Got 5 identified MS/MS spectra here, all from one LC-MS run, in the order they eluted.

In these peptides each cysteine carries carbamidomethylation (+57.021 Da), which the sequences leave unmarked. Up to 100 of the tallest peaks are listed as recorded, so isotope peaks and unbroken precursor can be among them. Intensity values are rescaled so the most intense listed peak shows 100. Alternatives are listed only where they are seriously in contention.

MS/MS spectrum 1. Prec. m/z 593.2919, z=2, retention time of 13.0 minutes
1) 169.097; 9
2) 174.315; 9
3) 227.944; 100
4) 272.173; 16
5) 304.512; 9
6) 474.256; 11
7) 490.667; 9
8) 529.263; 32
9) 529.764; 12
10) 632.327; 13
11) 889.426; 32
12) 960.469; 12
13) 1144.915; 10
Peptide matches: {"GAPAGAEASPTEK": "probable, 90%"}
Share of listed intensity explained: 41%
Annotation:
474.256: y4
529.263: y11++
529.764: y11++ iso1
632.327: y6
889.426: y9
960.469: y10

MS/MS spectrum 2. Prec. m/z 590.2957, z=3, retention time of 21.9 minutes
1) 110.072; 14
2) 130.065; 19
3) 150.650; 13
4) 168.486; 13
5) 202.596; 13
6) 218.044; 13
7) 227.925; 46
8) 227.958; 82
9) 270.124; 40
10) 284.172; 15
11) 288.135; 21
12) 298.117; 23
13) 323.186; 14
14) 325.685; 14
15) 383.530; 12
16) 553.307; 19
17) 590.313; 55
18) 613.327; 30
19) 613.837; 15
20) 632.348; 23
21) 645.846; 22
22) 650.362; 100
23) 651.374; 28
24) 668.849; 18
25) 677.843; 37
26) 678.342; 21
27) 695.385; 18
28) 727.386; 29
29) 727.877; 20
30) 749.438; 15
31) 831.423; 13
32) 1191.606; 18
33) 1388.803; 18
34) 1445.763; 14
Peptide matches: {"EWVESM(+15.99)GGKVPPATHK": "probable, 90%"}
Share of listed intensity explained: 46%
Annotation:
110.072: Imm-H
284.172: y2
288.135: a2
298.117: b2-H2O
325.685: y6++
553.307: y5
613.327: y12++
632.348: y6-H2O
645.846: y13-CH4SO++
650.362: y6
668.849: y13-H2O++
677.843: y13++
678.342: y13++ iso1
727.386: y14++
749.438: y7

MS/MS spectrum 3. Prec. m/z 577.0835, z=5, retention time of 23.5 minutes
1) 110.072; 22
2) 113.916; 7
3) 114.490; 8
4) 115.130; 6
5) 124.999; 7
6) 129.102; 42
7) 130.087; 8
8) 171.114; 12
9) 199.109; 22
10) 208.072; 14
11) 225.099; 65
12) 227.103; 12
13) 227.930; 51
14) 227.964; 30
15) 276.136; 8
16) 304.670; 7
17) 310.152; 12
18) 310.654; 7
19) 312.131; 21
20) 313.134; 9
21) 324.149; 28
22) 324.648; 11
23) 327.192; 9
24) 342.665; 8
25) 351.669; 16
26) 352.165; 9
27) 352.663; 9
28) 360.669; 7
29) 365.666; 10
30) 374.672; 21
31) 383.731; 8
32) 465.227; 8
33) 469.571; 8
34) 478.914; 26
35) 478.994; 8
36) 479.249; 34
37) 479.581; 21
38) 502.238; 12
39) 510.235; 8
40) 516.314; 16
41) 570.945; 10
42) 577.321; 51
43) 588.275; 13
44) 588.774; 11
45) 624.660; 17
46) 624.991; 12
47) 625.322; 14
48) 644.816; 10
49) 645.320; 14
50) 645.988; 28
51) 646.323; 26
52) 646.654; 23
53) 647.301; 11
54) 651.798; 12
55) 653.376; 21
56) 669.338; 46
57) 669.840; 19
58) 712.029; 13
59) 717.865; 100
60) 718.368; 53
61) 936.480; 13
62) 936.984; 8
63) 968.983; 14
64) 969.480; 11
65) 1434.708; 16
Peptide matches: {"SHSPTHTPTPEM(+15.99)KPPTEDELHQQIK": "probable, 90%"}
Share of listed intensity explained: 63%
Annotation:
110.072: Imm-H
129.102: y1-H2O
130.087: y1-NH3
171.114: PT-CO internal
199.109: PT internal
225.099: b2
227.103: PE internal
276.136: M(+15.99)K internal
312.131: b3
313.134: b3 iso1
324.149: b6++
324.648: b6++ iso1
327.192: y5++
365.666: b7-H2O++
374.672: b7++
383.731: y6++
478.914: y12+++
479.249: y12+++ iso1
479.581: y12+++ iso2
510.235: b5
516.314: y4
645.988: y16+++
646.323: y16+++ iso1
646.654: y16+++ iso2
653.376: y5
669.338: y11++
669.840: y11++ iso1
712.029: y18+++
717.865: y12++
718.368: y12++ iso1
1434.708: y12

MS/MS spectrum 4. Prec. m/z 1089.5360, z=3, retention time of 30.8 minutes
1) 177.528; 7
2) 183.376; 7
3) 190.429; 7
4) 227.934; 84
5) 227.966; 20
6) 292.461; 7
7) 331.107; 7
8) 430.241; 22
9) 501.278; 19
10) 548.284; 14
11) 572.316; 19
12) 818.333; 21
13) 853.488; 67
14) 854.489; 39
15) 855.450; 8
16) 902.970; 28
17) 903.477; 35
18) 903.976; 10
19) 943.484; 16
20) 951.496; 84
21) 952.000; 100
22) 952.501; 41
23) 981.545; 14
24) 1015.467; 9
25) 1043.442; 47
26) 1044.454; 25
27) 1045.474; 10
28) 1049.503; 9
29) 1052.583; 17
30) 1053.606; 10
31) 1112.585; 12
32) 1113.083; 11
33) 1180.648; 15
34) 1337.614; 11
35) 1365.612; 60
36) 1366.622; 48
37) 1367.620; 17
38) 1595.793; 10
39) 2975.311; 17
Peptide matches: {"YSEATEHPGAPPQPPPSSQQQAQPALAAPSAR": "probable, 90%"}
Share of listed intensity explained: 75%
Organism: Heterocephalus glaber
Annotation:
430.241: y4
501.278: y5
548.284: PGAPPQ internal
572.316: y6
818.333: b7
853.488: y9
854.489: y9 iso1
902.970: y18++
903.477: y18++ iso1
903.976: y18++ iso2
951.496: y19++
952.000: y19++ iso1
952.501: y19++ iso2
981.545: y10
1043.442: b10
1052.583: y11
1112.585: y22++
1113.083: y22++ iso1
1180.648: y12
1337.614: a13
1365.612: b13
1366.622: b13 iso1
1367.620: b13 iso2

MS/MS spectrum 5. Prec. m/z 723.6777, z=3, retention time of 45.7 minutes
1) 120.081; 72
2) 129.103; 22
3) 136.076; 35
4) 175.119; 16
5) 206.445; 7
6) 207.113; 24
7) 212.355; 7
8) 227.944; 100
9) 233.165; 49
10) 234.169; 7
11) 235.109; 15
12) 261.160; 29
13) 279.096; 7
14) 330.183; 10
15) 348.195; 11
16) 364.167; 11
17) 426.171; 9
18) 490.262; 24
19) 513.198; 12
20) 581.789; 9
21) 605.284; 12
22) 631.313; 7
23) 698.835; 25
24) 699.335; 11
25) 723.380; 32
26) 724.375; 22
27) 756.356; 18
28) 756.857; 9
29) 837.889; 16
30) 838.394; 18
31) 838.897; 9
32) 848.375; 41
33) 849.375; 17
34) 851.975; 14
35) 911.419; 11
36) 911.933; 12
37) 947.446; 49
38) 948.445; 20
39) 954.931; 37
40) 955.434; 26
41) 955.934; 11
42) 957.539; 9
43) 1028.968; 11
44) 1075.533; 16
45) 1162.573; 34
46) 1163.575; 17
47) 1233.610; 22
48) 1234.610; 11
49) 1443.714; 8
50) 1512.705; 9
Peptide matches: {"LFSFYDYASKVNEDSLDR": "confident, 99%"}
Share of listed intensity explained: 73%
Annotation:
120.081: Imm-F
136.076: Imm-Y
175.119: y1
207.113: FS-CO internal
233.165: a2
234.169: a2 iso1
235.109: FS internal
261.160: b2
279.096: YD internal
330.183: b3-H2O
348.195: b3
490.262: y4
513.198: SFYD internal
581.789: y10++
605.284: y5
698.835: y12++
699.335: y12++ iso1
756.356: y13++
756.857: y13++ iso1
837.889: y14++
838.394: y14++ iso1
838.897: y14++ iso2
848.375: y7
849.375: y7 iso1
911.419: y15++
947.446: y8
948.445: y8 iso1
954.931: y16++
955.434: y16++ iso1
955.934: y16++ iso2
1075.533: y9
1162.573: y10
1163.575: y10 iso1
1233.610: y11
1234.610: y11 iso1

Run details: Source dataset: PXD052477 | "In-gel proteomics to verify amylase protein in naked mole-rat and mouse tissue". The study's record names Mus musculus and Heterocephalus glaber. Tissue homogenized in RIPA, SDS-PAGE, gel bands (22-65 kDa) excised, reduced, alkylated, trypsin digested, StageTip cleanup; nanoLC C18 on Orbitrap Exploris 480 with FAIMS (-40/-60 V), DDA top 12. Recorded for this sample: extract: in-gel tryptic digest. Proteins were cut into peptides with trypsin. The instrument was Orbitrap Exploris 480, and the fragmentation method was HCD.